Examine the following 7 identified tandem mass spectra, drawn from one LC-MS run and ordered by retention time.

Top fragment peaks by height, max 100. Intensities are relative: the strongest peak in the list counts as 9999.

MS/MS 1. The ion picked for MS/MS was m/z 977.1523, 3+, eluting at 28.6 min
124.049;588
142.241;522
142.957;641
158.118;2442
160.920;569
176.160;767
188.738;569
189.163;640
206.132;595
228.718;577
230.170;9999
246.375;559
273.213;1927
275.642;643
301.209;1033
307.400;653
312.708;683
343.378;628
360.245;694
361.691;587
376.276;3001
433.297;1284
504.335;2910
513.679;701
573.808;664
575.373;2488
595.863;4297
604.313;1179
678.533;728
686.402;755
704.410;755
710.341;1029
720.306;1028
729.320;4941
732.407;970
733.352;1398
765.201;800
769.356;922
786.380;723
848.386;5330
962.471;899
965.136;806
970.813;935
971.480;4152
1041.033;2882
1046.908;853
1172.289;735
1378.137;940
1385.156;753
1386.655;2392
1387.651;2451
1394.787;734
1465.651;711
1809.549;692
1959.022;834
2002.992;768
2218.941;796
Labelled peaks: 230.170 = whole tag; 848.386 = b6; 595.863 = y7(2+); 376.276 = y1; 504.335 = y3; 575.373 = y4; 273.213 = a1; 733.352 = b5; 433.297 = y2; 604.313 = b4; 301.209 = b1; 732.407 = y10(2+); 970.813 = prec-17(3+); 686.402 = y5-18; 704.410 = y5; 360.245 = a2
Top hit: (tmt)-ASSEEDGTNGASEASDEK(tmt)EAAGK(tmt) at M+2 (prob. 90%); or (tmt)-ASSEEDGTN(deam)GASEASDEK(tmt)EAAGK(tmt) at M+1 (prob. 10%)
The extra dalton could be deamidation or an isotope peak.
Matched intensity: 47%

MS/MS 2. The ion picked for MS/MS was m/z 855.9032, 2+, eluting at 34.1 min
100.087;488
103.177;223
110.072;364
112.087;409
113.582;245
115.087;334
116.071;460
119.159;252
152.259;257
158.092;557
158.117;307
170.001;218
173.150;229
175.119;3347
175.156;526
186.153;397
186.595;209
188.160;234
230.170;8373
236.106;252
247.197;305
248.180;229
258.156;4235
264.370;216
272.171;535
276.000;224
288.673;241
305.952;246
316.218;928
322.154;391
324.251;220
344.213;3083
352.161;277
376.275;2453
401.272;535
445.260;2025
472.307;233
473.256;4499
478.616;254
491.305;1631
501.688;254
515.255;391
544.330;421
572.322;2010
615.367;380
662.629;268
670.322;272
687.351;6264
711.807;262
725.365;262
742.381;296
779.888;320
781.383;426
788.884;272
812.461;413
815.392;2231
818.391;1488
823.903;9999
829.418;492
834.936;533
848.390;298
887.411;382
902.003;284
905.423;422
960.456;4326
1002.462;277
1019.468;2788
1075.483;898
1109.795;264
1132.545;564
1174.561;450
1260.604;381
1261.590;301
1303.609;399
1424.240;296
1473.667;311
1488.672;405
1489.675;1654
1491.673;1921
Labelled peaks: 823.903 = prec-64(2+); 230.170 = whole tag; 687.351 = b4; 473.256 = b2; 960.456 = y8-64; 258.156 = y2-64; 175.119 = y1; 344.213 = b1; 1019.468 = b7; 445.260 = a2; 572.322 = b3; 818.391 = b5; 316.218 = a1; 1075.483 = y9-64; 1132.545 = b8; 158.092 = y1-17; 829.418 = y7-64; 905.423 = b6; 544.330 = a3; 112.087 = imm(R-17); 322.154 = y2; 515.255 = y4-64; 887.411 = b6-18; 1260.604 = b9; 742.381 = y6-64; 670.322 = b4-17
Top hit: (tmt)-NEVDMSNIQEM(ox)R (prob. 99%)
Matched intensity: 70%

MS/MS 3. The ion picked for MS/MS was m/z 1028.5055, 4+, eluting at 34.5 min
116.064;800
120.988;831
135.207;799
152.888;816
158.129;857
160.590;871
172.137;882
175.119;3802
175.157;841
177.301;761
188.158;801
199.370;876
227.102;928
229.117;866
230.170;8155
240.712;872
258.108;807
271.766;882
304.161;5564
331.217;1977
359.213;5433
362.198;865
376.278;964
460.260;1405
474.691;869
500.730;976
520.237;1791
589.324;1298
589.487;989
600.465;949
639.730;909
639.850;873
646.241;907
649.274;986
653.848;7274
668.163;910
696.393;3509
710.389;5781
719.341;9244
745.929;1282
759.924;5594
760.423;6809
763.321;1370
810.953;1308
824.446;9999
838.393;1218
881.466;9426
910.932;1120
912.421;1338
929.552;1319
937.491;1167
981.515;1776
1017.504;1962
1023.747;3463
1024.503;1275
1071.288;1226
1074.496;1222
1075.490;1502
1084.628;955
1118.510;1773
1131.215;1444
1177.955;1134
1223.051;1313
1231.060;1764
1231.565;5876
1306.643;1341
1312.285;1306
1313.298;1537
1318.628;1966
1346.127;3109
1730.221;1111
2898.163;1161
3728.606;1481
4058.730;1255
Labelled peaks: 824.446 = b11(2+); 719.341 = b5; 230.170 = whole tag; 653.848 = b8(2+); 760.423 = b10(2+)+i; 1231.565 = y19(2+)+i; 710.389 = b9(2+); 759.924 = b10(2+); 304.161 = y2; 359.213 = b1; 175.119 = y1; 331.217 = a1; 520.237 = y4; 1231.060 = y19(2+); 460.260 = b2; 763.321 = y6; 1306.643 = y9; 589.324 = b7(2+); 1074.496 = y16(2+); 937.491 = b13(2+); 910.932 = y13(2+); 649.274 = y5; 227.102 = internal-EP; 229.117 = internal-VE; 258.108 = internal-EQ
Top hit: (tmt)-ETGSDTK(tmt)ELVEPESPTEEQEQGK(tmt)ENESEER at M+3 (prob. 99%)
Matched intensity: 57%

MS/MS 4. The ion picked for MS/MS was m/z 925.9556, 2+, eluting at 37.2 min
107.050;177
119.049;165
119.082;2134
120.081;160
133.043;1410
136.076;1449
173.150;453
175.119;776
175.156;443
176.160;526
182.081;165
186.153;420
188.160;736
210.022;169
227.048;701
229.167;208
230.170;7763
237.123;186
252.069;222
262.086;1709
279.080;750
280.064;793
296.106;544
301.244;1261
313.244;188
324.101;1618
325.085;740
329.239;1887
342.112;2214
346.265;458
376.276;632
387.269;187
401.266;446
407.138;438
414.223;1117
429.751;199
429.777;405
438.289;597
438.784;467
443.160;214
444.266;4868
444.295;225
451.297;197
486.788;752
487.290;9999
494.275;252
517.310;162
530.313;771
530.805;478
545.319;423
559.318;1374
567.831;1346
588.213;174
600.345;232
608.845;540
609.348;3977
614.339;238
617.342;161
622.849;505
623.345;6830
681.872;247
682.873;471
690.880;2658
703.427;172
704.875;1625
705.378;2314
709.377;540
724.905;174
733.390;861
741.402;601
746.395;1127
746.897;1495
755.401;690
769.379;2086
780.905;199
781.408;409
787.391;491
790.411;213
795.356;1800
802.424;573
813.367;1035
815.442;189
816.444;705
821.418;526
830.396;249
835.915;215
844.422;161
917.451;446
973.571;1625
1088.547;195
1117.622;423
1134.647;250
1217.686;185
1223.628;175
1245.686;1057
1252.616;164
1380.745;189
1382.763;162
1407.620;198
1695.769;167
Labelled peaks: 230.170 = whole tag; 623.345 = b8(2+); 444.266 = b2; 705.378 = b9(2+)+i; 342.112 = y2; 329.239 = b1; 704.875 = b9(2+); 973.571 = b5; 324.101 = y2-18; 746.897 = b10-18(2+)+i; 136.076 = imm(Y); 133.043 = imm(C(cam)); 559.318 = b7(2+); 301.244 = a1; 746.395 = b10-18(2+); 1245.686 = b8; 530.313 = internal-DK(tmt)G; 755.401 = b10(2+); 530.805 = b6(2+); 1117.622 = b7; 614.339 = b8-18(2+); 443.160 = y3; 1217.686 = a8; 588.213 = y4-18; 182.081 = y1; 617.342 = internal-K(tmt)GDS
Top hit: (tmt)-VDK(tmt)GDSGQYTC(cam)Y (prob. 99%)
Matched intensity: 45%

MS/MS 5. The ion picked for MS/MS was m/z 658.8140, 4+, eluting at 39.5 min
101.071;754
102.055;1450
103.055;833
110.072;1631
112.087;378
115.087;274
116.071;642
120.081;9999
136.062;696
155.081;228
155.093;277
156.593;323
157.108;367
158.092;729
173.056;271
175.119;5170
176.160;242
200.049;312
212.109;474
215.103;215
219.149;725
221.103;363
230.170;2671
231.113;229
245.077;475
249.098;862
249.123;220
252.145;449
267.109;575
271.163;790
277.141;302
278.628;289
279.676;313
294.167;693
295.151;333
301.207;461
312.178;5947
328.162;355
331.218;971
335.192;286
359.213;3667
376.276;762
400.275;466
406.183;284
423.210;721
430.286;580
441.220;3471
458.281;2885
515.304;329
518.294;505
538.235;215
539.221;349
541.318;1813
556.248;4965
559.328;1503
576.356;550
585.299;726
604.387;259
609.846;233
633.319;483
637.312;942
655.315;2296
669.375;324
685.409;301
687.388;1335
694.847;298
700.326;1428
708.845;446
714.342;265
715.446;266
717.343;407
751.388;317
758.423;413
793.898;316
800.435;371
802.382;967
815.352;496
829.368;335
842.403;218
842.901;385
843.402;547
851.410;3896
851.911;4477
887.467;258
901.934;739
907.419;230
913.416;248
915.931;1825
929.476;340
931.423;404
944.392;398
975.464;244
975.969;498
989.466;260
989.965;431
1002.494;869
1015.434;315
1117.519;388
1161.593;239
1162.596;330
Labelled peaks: 120.081 = imm(F); 312.178 = y2; 175.119 = y1; 556.248 = y4; 851.911 = b13(2+)+i; 851.410 = b13(2+); 359.213 = b1; 441.220 = y3; 458.281 = b2; 230.170 = whole tag; 655.315 = y5; 915.931 = b14(2+); 541.318 = b3-18; 110.072 = imm(H); 559.328 = b3; 102.055 = imm(E); 700.326 = b10-17(2+); 687.388 = b4; 331.218 = a1; 802.382 = y6; 637.312 = b9(2+); 1002.494 = b7; 249.098 = internal-EH-18; 101.071 = imm(Q); 158.092 = y1-17; 423.210 = y3-18; 294.167 = y2-18; 430.286 = a2; 267.109 = internal-EH; 843.402 = b13-17(2+)+i; 245.077 = internal-ED; 212.109 = y3-18(2+); 708.845 = b10(2+); 989.965 = b15(2+)+i; 758.423 = b5; 931.423 = y7; 1117.519 = b8; 842.901 = b13-17(2+); 112.087 = imm(R-17); 157.108 = y1-18; 328.162 = y5(2+); 539.221 = y4-17; 295.151 = y2-17; 669.375 = b4-18; 156.593 = y2(2+); 793.898 = b12(2+); 278.628 = y4(2+); 173.056 = internal-GD; 989.466 = b15(2+); 887.467 = b6; 913.416 = y7-18; 907.419 = b14-17(2+); 842.403 = b13-18(2+); 538.235 = y4-18; 215.103 = internal-VD
Top hit: (tmt)-EVTQAEDDRE(me)LGDEFVDEHR (prob. 85%); or something else (prob. 15%)
Matched intensity: 81%

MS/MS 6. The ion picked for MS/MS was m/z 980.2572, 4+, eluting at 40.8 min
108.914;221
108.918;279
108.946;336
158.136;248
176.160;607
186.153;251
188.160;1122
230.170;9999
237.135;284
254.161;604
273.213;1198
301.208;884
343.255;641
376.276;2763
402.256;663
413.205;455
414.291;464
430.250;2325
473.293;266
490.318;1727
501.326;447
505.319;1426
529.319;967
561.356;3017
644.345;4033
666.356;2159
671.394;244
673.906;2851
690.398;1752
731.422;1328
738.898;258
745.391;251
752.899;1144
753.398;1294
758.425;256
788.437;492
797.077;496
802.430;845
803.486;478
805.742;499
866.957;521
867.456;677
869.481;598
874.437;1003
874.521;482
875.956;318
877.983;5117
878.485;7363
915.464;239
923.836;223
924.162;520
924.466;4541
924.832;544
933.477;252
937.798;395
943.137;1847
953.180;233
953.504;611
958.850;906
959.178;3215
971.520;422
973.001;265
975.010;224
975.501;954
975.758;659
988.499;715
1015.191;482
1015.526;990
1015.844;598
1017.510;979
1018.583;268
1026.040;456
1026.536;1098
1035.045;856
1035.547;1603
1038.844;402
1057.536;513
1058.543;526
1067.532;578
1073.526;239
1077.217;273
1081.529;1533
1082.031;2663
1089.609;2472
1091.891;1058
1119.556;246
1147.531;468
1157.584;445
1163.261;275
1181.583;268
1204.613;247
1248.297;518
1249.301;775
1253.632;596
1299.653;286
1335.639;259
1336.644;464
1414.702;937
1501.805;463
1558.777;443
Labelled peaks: 230.170 = whole tag; 878.485 = y15(2+)+i; 877.983 = y15(2+); 924.466 = b13(2+); 644.345 = b4; 561.356 = y3; 376.276 = y1; 1082.031 = b16(2+)+i; 1089.609 = y9; 430.250 = b2; 666.356 = internal-PRPSLD; 943.137 = b22(3+); 690.398 = y4; 490.318 = y2; 1035.547 = y18(2+)+i; 1081.529 = b16(2+); 753.398 = b10(2+)+i; 273.213 = a1; 752.899 = b10(2+); 1026.536 = y18-17(2+); 874.437 = b6; 529.319 = b3; 975.501 = prec-17(4+); 301.208 = b1; 1035.045 = y18(2+); 802.430 = b11(2+); 988.499 = b14(2+); 867.456 = b12(2+)+i; 402.256 = a2; 975.758 = prec-17(4+)+i; 254.161 = internal-PR; 866.957 = b12(2+); 805.742 = b18(3+); 874.521 = y6; 803.486 = y5; 1147.531 = b9; 1501.805 = y13; 1026.040 = y18-18(2+); 413.205 = internal-PSLD; 501.326 = a3; 473.293 = y2-17; 745.391 = b5; 915.464 = b13-18(2+); 923.836 = y22(3+)
Top hit: (tmt)-AEVDTESGEK(tmt)VEDQGEPRPSLDAGSAIEANK(tmt) at M+2 (prob. 98%)
Matched intensity: 69%

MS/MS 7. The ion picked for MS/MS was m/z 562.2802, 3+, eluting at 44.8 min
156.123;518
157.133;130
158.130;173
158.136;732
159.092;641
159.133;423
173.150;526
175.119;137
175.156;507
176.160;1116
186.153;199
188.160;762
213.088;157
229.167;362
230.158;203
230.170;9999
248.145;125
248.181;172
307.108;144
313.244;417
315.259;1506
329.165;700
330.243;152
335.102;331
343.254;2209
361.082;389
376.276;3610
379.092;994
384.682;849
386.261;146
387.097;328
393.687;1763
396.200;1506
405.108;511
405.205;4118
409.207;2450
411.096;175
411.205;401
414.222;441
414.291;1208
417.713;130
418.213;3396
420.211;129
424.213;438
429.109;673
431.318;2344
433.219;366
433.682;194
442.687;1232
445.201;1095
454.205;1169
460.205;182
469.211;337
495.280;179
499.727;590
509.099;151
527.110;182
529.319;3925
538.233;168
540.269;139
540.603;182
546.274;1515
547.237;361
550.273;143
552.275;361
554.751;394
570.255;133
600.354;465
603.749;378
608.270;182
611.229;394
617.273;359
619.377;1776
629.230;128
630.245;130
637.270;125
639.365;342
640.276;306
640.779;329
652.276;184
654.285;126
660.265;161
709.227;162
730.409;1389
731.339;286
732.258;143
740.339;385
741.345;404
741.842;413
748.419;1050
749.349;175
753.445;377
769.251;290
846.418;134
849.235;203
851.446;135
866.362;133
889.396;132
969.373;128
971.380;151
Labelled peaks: 230.170 = whole tag; 529.319 = b3; 376.276 = y1; 343.254 = b1; 619.377 = y3; 393.687 = y4(2+); 315.259 = a1; 442.687 = y5-17(2+); 414.291 = b2; 384.682 = y4-18(2+); 159.092 = imm(W); 499.727 = y6(2+); 600.354 = b4; 411.096 = internal-E(ca)GW
Top hit: (tmt)-IADASPDEGWK(tmt) with a calcium ion in place of two protons (+37.947 Da); the site is not settled (prob. 90%)

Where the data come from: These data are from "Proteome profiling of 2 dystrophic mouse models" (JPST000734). The biological material was derived from Mus musculus. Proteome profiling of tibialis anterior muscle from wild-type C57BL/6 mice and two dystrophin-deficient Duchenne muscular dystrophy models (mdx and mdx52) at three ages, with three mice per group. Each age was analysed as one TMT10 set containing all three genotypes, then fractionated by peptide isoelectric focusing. Experimental condition: strain: C57BL/6 background; material: tibialis anterior muscle; health: mixed: healthy and Duchenne muscular dystrophy models; time: 16 weeks of age; multiplexed genotypes: wild type, mdx, mdx52 (3 mice each); fraction: IEF fraction 17. Digestion enzyme: trypsin. Acquisition details: instrument Q Exactive, fragmentation HCD.